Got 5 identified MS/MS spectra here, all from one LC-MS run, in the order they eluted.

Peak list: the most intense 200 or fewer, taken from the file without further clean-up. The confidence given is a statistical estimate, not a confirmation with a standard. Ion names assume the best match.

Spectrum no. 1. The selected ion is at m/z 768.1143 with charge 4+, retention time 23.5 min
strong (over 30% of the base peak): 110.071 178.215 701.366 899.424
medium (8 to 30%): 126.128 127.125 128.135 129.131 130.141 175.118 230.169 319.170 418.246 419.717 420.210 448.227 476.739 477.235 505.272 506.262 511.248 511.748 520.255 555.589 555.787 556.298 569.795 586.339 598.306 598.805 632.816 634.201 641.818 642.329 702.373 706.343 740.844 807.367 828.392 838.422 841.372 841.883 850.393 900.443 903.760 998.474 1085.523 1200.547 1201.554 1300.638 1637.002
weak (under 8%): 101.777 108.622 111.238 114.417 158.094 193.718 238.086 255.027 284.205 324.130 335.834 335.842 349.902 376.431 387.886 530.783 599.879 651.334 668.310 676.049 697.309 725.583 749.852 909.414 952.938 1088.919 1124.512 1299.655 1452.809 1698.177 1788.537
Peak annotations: y1 = 175.12; y3 = 319.17; y5 = 505.27; y6 = 642.33; y8 = 828.39; y9 = 899.42; y11 = 1085.52; y12 = 1200.55; y13 = 1299.66; b2 = 418.25; b4 = 586.34; b5 = 701.37; b6 = 838.42; b6++ = 419.72; b7++ = 448.23; b8++ = 476.74; b9++ = 520.26; b10++ = 569.80; b11++ = 598.31; b12++ = 641.82; b13++ = 706.34; b14++ = 749.85; b17++ = 850.39; y1-NH3 = 158.09; b9-H2O++ = 511.25; b12-H2O++ = 632.82; b14-H2O++ = 740.84; b17-H2O++ = 841.37; int ADH = 324.13; immonium H = 110.07; cleaved tag = 230.17; reporter = 126.13; reporter = 127.13; reporter = 128.14; reporter = 129.13; reporter = 130.14; b9-H2O++ M+1 = 511.75; b11++ M+1 = 598.81; b5 M+1 = 702.37; y12 M+1 = 1201.55
Possible sequences: {"[+229.1629]-TSPADHGGSVGSESGGSAVDSVAGEHSVSGR": "99%"}
Bond coverage: 22 of 30

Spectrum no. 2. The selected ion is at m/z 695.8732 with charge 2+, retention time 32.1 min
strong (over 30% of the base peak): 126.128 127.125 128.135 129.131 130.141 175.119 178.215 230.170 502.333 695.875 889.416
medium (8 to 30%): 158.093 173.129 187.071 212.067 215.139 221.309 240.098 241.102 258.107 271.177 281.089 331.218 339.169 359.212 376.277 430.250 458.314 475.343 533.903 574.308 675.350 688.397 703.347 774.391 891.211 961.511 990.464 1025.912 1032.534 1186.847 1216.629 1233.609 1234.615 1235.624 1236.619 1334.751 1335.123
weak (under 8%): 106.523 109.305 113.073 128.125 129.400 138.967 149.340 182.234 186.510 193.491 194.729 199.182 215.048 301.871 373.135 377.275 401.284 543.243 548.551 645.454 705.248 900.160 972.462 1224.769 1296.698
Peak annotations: y1 = 175.12; y3 = 401.28; y4 = 502.33; y6 = 688.40; y9 = 961.51; y10 = 1032.53; b1 = 359.21; b2 = 430.25; b4 = 574.31; b5 = 703.35; b6 = 774.39; b7 = 889.42; b8 = 990.46; b10 = 1216.63; y1-NH3 = 158.09; y2-NH3 = 271.18; b8-H2O = 972.46; a1 = 331.22; a5 = 675.35; precursor++ = 695.88; int GE = 187.07; int TL = 215.14; int GEA-H2O = 240.10; int GEA = 258.11; int GEAD = 373.14; cleaved tag = 230.17; reporter = 126.13; reporter = 127.13; reporter = 128.13; reporter = 128.14; reporter = 129.13; reporter = 130.14; int GEA-H2O M+1 = 241.10
Possible sequences: {"[+229.1629]-EASGEADTLLR": "99%"}
Bond coverage: 8 of 10

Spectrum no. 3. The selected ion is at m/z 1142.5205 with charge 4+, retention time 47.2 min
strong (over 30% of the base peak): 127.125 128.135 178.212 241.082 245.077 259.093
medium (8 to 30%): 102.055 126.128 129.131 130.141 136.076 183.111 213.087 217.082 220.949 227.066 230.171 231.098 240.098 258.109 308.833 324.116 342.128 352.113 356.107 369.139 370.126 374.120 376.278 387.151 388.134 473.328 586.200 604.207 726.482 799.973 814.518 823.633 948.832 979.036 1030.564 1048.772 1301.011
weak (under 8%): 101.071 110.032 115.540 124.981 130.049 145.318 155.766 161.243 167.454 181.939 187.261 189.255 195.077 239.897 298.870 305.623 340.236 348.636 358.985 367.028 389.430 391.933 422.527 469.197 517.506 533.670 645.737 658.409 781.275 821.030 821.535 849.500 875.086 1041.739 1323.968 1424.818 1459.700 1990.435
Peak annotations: y1 = 376.28; y2 = 473.33; y4 = 726.48; y9++ = 799.97; y10++ = 849.50; b2 = 245.08; b3 = 374.12; b5 = 604.21; b2-H2O = 227.07; b3-H2O = 356.11; b5-H2O = 586.20; a1 = 102.06; a2 = 217.08; int EEQ-H2O = 369.14; int EEE-H2O = 370.13; int EEQ = 387.15; int EEE = 388.13; immonium Q = 101.07; immonium Y = 136.08; cleaved tag = 230.17; reporter = 126.13; reporter = 127.13; reporter = 128.14; reporter = 129.13; reporter = 130.14
Possible sequences: {"[+42.0106]-SDEETEQVEEQYEEEEEAQEEEEVQEEEK[+229.1629]PRPK[+229.1629]": "90%"}
Bond coverage: 8 of 32

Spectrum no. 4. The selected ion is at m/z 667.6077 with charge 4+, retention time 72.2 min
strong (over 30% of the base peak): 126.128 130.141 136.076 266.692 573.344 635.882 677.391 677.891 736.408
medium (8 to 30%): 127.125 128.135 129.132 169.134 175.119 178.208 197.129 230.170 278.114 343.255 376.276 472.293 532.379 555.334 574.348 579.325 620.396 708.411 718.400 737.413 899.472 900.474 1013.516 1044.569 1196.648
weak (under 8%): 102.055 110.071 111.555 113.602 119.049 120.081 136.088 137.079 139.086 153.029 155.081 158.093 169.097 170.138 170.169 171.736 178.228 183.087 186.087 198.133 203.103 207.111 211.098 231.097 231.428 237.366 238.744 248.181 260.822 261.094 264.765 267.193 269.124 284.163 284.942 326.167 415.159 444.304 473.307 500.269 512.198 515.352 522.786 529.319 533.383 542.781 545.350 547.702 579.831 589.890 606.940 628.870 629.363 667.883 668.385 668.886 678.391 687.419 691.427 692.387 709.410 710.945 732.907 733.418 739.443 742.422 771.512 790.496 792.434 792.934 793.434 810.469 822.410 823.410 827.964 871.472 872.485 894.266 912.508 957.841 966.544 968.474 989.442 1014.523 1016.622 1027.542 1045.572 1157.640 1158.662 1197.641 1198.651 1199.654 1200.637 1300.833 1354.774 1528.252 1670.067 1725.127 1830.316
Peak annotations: y1 = 175.12; y2 = 532.38; y2++ = 266.69; y4 = 810.47; y6 = 1044.57; y6++ = 522.79; y7 = 1157.64; y7++ = 579.33; y8++ = 628.87; y9++ = 677.39; y11++ = 792.43; y12++ = 827.96; b1 = 343.26; b2 = 472.29; b3 = 573.34; b4 = 736.41; b5 = 899.47; b6 = 1013.52; y1-NH3 = 158.09; y2-NH3 = 515.35; y6-NH3 = 1027.54; y10-H2O++ = 732.91; b3-H2O = 555.33; b4-H2O = 718.40; a2 = 444.30; a3 = 545.35; a4 = 708.41; a5 = 871.47; int PV-CO = 169.13; int NA = 186.09; int PV = 197.13; int ET-CO = 203.10; int ET = 231.10; int YN = 278.11; immonium E = 102.06; immonium F = 120.08; immonium Y = 136.08; cleaved tag = 230.17; reporter = 126.13; reporter = 127.13; reporter = 128.14; reporter = 129.13; reporter = 130.14; immonium Y M+1 = 137.08; int PV-CO M+1 = 170.14; int PV M+1 = 198.13; y2++ M+1 = 267.19; y2 M+1 = 533.38; b3 M+1 = 574.35; y7++ M+1 = 579.83; y9++ M+1 = 677.89; y9++ M+2 = 678.39; a4 M+1 = 709.41; b4 M+1 = 737.41; y11++ M+1 = 792.93; y11++ M+2 = 793.43; b5 M+1 = 900.47; b6 M+1 = 1014.52; y6 M+1 = 1045.57
Possible sequences: {"[+229.1629]-LETYYNATEPVISFYDK[+229.1629]R": "99%"}
Bond coverage: 14 of 17

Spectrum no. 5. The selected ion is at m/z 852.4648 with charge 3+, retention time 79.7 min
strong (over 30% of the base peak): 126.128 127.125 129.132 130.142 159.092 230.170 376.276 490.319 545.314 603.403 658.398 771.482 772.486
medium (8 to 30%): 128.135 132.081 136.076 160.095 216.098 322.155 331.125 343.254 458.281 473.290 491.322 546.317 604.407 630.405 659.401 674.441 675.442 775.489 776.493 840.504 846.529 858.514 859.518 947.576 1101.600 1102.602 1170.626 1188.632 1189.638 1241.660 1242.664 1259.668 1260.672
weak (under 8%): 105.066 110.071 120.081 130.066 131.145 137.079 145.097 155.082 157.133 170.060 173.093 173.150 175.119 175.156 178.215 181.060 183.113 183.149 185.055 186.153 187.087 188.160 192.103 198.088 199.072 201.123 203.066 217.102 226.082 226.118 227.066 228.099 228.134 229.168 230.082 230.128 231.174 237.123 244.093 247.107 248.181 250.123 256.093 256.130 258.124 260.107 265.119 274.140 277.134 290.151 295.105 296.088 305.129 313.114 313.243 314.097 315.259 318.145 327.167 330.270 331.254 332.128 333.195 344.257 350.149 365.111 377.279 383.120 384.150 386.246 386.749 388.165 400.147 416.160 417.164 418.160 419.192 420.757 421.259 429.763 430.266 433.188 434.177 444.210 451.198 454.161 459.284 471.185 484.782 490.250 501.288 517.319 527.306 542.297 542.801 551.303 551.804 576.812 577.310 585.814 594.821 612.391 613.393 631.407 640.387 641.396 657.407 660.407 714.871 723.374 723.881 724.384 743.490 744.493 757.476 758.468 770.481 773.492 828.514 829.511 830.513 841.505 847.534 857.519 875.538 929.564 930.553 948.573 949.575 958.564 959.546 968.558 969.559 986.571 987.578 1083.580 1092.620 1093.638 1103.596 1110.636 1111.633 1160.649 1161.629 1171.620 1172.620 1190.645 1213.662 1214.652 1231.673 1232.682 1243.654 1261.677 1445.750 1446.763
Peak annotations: y1 = 376.28; y2 = 490.32; y3 = 603.40; y4 = 674.44; y5 = 775.49; y6 = 846.53; y7 = 947.58; y8 = 1110.64; b1 = 343.25; b2 = 458.28; b3 = 545.31; b4 = 658.40; b5 = 771.48; b6 = 858.51; b7 = 986.57; b8 = 1101.60; b9 = 1188.63; b10 = 1259.67; b11 = 1445.75; y2-NH3 = 473.29; y4-NH3 = 657.41; y5-H2O = 757.48; y5-NH3 = 758.47; y6-H2O = 828.51; y7-H2O = 929.56; y7-NH3 = 930.55; y8-H2O = 1092.62; b3-H2O = 527.31; b4-H2O = 640.39; b6-H2O = 840.50; b7-H2O = 968.56; b8-H2O = 1083.58; b9-H2O = 1170.63; b10-H2O = 1241.66; a1 = 315.26; a3 = 517.32; a4 = 630.41; a5 = 743.49; a6 = 830.51; a10 = 1231.67; int TA-CO = 145.10; int TA-H2O = 155.08; int TA = 173.09; int SI-H2O = 183.11; int DS-H2O = 185.06; int SQ-H2O = 198.09; int SI = 201.12; int DS = 203.07; int SQ = 216.10; int IN = 228.13; int AW-CO = 230.13; int YT-CO = 237.12; int QD = 244.09; int YT-H2O = 247.11; int TAT-H2O = 256.13; int AW = 258.12; int YT = 265.12; int TAT = 274.14; int SQD-H2O = 313.11; int WY-CO = 322.16; int SQD = 331.13; int WY = 350.15; int SQDS = 418.16; int WYT-H2O = 433.19; int ISQD = 444.21; int WYT = 451.20; immonium Y = 136.08; immonium W = 159.09; cleaved tag = 230.17; reporter = 126.13; reporter = 127.13; reporter = 128.14; reporter = 129.13; reporter = 130.14; reporter = 131.15; immonium Y M+1 = 137.08; immonium W M+1 = 160.10; int SQ M+1 = 217.10; cleaved tag M+1 = 231.17; int SQD M+1 = 332.13; b1 M+1 = 344.26; y1 M+1 = 377.28; b2 M+1 = 459.28; y2 M+1 = 491.32; b3 M+1 = 546.32; y3 M+1 = 604.41; a4 M+1 = 631.41; b4-H2O M+1 = 641.40; b4 M+1 = 659.40; b4 M+2 = 660.41; y4 M+1 = 675.44; a5 M+1 = 744.49; b5 M+1 = 772.49; b5 M+2 = 773.49; y5 M+1 = 776.49; y6-H2O M+1 = 829.51; b6-H2O M+1 = 841.51; y6 M+1 = 847.53; b6 M+1 = 859.52; y7 M+1 = 948.57; y7 M+2 = 949.58; b7-H2O M+1 = 969.56; b7 M+1 = 987.58; b8 M+1 = 1102.60; b8 M+2 = 1103.60; y8 M+1 = 1111.63; b9-H2O M+1 = 1171.62; b9-H2O M+2 = 1172.62; b9 M+1 = 1189.64; b9 M+2 = 1190.65; a10 M+1 = 1232.68; b10-H2O M+1 = 1242.66; b10 M+1 = 1260.67; b10 M+2 = 1261.68; b11 M+1 = 1446.76
Possible sequences: {"[+229.1629]-IDSIISQDSAWYTATAINK[+229.1629]": "99%"}
Bond coverage: 18 of 18

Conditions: Species sampled: Mus musculus. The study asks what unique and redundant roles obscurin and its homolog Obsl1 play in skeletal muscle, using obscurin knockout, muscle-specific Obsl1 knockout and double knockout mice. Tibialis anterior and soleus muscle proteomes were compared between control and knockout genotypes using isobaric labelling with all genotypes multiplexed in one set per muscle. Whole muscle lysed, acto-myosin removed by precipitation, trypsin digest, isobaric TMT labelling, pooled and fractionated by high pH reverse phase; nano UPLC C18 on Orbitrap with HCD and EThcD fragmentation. Sample conditions: run type: fraction series; material: tibialis anterior muscle. Digestion was done with trypsin. Recorded with HCD fragmentation (instrument: LTQ Orbitrap Elite).